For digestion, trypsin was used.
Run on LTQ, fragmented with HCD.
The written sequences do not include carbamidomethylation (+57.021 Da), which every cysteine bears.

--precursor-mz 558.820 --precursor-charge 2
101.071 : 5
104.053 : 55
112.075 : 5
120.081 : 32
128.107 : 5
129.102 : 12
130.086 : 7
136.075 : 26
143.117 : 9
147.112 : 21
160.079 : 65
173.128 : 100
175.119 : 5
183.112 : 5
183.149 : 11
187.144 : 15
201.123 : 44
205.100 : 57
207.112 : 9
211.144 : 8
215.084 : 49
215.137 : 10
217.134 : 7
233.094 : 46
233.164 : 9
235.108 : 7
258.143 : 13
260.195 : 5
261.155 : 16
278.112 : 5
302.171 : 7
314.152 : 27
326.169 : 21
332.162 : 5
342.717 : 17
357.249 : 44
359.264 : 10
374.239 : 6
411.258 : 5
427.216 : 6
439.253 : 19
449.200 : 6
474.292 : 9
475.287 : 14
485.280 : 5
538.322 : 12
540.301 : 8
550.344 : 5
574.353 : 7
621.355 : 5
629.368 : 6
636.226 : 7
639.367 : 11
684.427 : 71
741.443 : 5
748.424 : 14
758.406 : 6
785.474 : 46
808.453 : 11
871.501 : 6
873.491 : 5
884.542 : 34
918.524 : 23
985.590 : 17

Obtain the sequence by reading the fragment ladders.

Precursor record: m/z 558.820 | charge 2+ | neutral mass 1115.625 Da.

y series, reading in from the C-terminus, initial value water plus a proton (19.018):
y1 147.112: +128.094 = K
y3 359.264: +212.152 = possibly L/I + V
y4 474.292: +115.028 = D
y6 684.427: +210.135 = possibly L/I + P
y7 785.474: +101.047 = T
y8 884.542: +99.068 = V
y9 985.590: +101.048 = T
Interval from the last y ion to the full peptide (MH+): 131.04 = M

With a proton (1.007) as the starting point, the b ladder from the N-terminus reads:
b2 233.094: +232.087 = possibly M + T
b3 332.162: +99.068 = V

So far the sequence reads MTVT<gap 210.135>D<gap 212.152>K, with masses in place of the unread parts.

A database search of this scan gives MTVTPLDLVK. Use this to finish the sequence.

PL accounts for the 210.135 gap (calc. 210.137).
LV accounts for the 212.152 gap (calc. 212.152).
Whole peptide: calculated 1115.626 Da, measured 1115.625.

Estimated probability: 0.99
Assigned peaks:
104.053 → Imm-M
129.102 → y1-18
130.086 → y1-17
147.112 → y1
173.128 → internal-TV-28
183.112 → internal-TV-18
183.149 → internal-PL-28
201.123 → internal-TV
205.100 → a2
211.144 → internal-PL
215.084 → b2-18
233.094 → b2
302.171 → internal-TVT
314.152 → b3-18
326.169 → internal-PLD
332.162 → b3
342.717 → y6^2+
359.264 → y3
411.258 → internal-VTPL
427.216 → internal-TPLD
439.253 → internal-PLDL
474.292 → y4
538.322 → internal-PLDLV
684.427 → y6
785.474 → y7
884.542 → y8
985.590 → y9